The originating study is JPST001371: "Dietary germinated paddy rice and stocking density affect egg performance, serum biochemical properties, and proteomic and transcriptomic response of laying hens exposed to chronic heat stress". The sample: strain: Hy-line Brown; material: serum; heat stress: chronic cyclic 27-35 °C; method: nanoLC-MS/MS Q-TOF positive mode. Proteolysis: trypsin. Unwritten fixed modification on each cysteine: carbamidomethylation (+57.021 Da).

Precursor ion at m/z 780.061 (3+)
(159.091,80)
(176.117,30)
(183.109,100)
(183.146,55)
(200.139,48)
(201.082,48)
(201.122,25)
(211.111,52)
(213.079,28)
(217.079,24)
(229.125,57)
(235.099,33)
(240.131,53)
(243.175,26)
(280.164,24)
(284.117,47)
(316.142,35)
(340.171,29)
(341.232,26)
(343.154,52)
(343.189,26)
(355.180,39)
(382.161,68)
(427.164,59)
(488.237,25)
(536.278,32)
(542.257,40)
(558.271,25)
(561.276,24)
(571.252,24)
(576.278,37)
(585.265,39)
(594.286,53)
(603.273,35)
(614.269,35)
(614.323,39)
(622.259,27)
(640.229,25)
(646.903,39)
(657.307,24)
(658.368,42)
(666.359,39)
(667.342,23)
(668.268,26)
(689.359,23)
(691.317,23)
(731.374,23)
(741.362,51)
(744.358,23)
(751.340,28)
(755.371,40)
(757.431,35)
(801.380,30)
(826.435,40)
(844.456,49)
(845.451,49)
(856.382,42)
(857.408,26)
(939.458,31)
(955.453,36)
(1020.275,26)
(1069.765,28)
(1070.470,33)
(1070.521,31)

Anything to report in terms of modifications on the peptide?
None to report.

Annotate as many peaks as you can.
m/z 594.286: y_5
m/z 741.362: y_6 +F
m/z 856.382: y_7 +D
m/z 955.453: y_8 +V
m/z 1070.470: y_9 +D
m/z 585.265: y_10(2+) +V
m/z 691.317: y_12(2+) +PD
m/z 658.368: b_6
m/z 757.431: b_7 +V
m/z 844.456: b_8 +S
m/z 576.278: y_5-H2O
m/z 826.435: b_8-H2O
m/z 845.451: b_8 M+1

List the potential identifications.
{"KILTSDVSIPDVDVDFGTNFR": "99%"}

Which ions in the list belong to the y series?
y5, y6, y7, y8, y9, y10 and y12.